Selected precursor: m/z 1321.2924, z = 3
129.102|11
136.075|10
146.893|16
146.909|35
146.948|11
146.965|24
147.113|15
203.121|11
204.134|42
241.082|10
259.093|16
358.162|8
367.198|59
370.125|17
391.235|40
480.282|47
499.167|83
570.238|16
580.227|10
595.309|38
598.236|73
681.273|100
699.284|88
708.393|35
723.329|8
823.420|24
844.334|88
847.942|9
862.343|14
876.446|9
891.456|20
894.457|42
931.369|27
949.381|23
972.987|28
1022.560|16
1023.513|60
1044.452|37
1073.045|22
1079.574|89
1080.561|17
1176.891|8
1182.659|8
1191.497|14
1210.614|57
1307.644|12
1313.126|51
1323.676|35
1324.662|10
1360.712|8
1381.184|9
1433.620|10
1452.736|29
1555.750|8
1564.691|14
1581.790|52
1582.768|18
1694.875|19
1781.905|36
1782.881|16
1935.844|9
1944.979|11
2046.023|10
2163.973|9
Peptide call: MVFGPYSADSFFGSDAYSNFDAILAAYHDQGLIPFK
Confidence in the match: 0.60
Not ruled out: n/a
Measured neutral mass: 3960.855 Da
Explained peaks: 147.113 (y1 +K) | 391.235 (y3 +PF) | 129.102 (y1-H2O) | 203.121 (a2) | 136.075 (imm Y)

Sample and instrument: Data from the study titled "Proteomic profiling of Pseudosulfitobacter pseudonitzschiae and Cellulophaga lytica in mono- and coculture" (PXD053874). Species listed for the study: Cellulophaga lytica and Pseudosulfitobacter pseudonitzschiae. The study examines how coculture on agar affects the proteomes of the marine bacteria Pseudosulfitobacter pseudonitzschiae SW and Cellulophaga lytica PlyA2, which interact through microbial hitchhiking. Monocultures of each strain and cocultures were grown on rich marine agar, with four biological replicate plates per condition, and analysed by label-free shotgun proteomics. Recorded for this sample: material: cells from agar colonies; medium: RMAR agar (1.2% agar). Enzyme: trypsin. Instrument and fragmentation method: Orbitrap Exploris 480, HCD.